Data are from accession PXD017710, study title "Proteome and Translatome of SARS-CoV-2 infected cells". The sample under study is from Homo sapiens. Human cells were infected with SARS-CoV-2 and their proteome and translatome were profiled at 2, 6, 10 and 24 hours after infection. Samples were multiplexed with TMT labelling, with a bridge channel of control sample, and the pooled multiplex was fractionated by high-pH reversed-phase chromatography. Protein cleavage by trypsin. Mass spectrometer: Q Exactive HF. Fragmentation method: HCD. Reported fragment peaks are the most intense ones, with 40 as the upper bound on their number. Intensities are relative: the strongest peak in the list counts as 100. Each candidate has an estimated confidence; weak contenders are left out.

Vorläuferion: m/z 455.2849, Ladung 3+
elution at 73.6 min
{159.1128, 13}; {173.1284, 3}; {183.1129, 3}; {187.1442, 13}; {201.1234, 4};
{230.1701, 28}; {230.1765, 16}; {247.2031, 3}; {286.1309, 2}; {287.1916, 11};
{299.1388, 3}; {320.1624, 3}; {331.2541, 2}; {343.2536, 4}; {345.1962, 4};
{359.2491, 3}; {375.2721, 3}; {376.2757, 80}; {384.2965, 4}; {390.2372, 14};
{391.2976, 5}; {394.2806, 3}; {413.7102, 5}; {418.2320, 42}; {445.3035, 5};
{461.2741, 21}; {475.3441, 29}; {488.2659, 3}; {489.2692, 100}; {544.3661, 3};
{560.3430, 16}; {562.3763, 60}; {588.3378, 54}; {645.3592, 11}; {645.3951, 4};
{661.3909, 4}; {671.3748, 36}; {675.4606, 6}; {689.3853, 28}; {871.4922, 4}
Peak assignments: {"173.1284": "int. VT-CO", "183.1129": "int. VT-H2O", "201.1234": "int. VT", "230.1701": "intact tag", "287.1916": "b1+", "359.2491": "y1-NH3+", "376.2757": "y1+", "390.2372": "a2+", "418.2320": "b2+", "461.2741": "a3+", "475.3441": "y2+", "489.2692": "b3+", "544.3661": "y3-H2O+", "560.3430": "a4+", "562.3763": "y3+", "588.3378": "b4+", "661.3909": "a5+", "671.3748": "b5-H2O+", "675.4606": "y4+", "689.3853": "b5+", "871.4922": "b7-H2O+"}
Suggested sequence: (tmt)-GMAVTISVK(tmt)
How sure: very high
Competing matches: none
Theoretical neutral mass: 1362.8311 Da
Precursor error: +1.3 ppm
Explained intensity: 84%
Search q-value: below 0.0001
From protein: Interleukin-18 (IL18, Q14116)
Location: 95-103
Taxon: Homo sapiens